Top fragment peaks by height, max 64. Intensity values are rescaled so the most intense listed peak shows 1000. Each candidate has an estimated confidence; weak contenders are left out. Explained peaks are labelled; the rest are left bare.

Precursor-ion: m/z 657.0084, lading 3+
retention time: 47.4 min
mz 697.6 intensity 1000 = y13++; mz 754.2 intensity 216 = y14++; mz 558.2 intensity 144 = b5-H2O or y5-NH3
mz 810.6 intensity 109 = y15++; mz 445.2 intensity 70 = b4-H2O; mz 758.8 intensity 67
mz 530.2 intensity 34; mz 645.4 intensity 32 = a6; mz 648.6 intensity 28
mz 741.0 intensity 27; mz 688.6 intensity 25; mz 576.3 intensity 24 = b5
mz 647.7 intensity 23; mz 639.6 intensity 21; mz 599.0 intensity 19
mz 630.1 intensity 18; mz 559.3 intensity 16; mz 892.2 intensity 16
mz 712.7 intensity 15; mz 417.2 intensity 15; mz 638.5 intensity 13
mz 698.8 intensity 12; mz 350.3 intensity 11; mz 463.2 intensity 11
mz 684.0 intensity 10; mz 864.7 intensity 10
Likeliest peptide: EGYIIPTQLHGANTEVAR
Probability: 90%
PTMs: none
Chemical formula: C86H137N25O28
Calculated monoisotopic mass: 1968.0065 Da
Precursor error: -1.6 ppm
Cleavages seen: 3 of 17
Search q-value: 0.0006
Precursor neutral mass: 1968.003 Da
Order not fixed by the main ion series: E1-Y3, P6-R18

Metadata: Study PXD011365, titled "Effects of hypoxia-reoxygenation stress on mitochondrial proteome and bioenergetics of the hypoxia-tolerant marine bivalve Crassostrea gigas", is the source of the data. Species: Magallana gigas. Enzyme used for proteolysis: trypsin. Fragmentation by CID. Expect fragment mass errors of up to 0.5 m/z.